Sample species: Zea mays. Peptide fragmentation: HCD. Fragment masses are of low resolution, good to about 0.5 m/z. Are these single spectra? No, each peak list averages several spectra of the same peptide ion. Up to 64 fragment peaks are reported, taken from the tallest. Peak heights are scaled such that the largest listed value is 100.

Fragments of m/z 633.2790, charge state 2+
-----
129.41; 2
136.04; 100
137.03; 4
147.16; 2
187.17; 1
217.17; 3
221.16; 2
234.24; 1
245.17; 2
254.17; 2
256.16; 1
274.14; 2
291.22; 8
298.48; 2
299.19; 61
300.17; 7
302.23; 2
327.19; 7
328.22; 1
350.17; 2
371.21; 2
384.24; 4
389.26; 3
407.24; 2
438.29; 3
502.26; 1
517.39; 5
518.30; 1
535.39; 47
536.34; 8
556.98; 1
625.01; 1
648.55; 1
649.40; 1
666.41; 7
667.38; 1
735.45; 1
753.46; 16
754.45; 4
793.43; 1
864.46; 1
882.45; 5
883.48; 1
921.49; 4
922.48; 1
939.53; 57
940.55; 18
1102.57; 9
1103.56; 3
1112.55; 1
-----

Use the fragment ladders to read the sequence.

The precursor's neutral mass is 1264.543 Da, given m/z 633.2790 and charge 2+.

y series, reading in from the C-terminus, initial value water plus a proton (19.018):
y1 147.16: +128.14 = K/Q
y2 234.24: +87.08 = S
y3 291.22: +56.98 = G
y4 438.29: +147.07 = F
y5 535.39: +97.10 = P
y6 666.41: +131.02 = M
y7 753.46: +87.05 = S
y8 882.45: +128.99 = E
y9 939.53: +57.08 = G
y10 1102.57: +163.04 = Y
Final y -> MH+: 162.98 = Y

Take a proton (1.007) as the start and read the b series from the N-terminus:
b2 327.19: +326.18 = perhaps Y + Y
b3 384.24: +57.05 = G

Record: peptide YYGESMPFGSK, matched; mass 1264.543 Da, calculated. The steps do not tell K from Q, so the letters chosen there are not shown by the ladders.

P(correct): 99%
Fragment ions: 299.19 = a2 | 939.53 = y9 | 535.39 = y5 | 940.55 = y9 iso1 | 753.46 = y7 | 1102.57 = y10 | 536.34 = y5 iso1 | 291.22 = y3 | 327.19 = b2 | 666.41 = y6 | 882.45 = y8 | 517.39 = y5-18 | 754.45 = y7 iso1 | 384.24 = b3 | 921.49 = y9-18 | 1103.56 = y10 iso1 | 217.17 = y2-17 | 438.29 = y4 | 147.16 = y1 | 274.14 = y3-17 | 667.38 = y6 iso1 | 234.24 = y2 | 883.48 = y8 iso1